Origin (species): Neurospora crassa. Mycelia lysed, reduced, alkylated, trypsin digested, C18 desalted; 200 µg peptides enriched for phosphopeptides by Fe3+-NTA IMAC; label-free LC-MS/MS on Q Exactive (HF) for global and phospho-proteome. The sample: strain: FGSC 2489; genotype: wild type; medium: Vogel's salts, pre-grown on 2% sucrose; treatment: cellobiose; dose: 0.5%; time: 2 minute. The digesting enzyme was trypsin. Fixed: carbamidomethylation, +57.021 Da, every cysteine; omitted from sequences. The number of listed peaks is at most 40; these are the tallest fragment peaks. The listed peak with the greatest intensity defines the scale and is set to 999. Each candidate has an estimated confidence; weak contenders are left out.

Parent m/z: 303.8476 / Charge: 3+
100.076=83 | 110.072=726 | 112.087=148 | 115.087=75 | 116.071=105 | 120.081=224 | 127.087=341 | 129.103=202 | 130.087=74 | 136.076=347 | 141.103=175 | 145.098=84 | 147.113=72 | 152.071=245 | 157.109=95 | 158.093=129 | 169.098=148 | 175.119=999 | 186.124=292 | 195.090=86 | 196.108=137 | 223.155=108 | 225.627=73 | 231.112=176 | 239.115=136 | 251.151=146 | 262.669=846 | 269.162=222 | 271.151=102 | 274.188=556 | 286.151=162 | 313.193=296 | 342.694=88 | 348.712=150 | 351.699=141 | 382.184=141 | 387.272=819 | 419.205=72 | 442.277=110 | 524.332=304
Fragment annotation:
* 175.119 = y1
* 274.188 = y2
* 387.272 = y3
* 524.332 = y4
* 262.669 = y4^2
* 313.193 = y5^2
* 348.712 = y6^2
* 157.109 = y1-H2O
* 158.093 = y1-NH3
* 196.108 = b2-H2O
* 186.124 = a2
* 223.155 = internal HL-CO
* 239.115 = internal TH
* 251.151 = internal HL
* 110.072 = Imm-H
* 112.087 = Imm-R-NH3
Interpretation: NVATHLVR
Reliability: secure
Modifications: none
Chemical formula: C39H68N14O11
Theoretical neutral mass: 908.5192 Da
Explained intensity: 62%
From protein: Phophatase 2C family protein (NCU01767, F5HHC3)
Location: 541-548
Taxon: Neurospora crassa
Observed mass: 908.521 Da
Order not shown by the fragments: N1-V2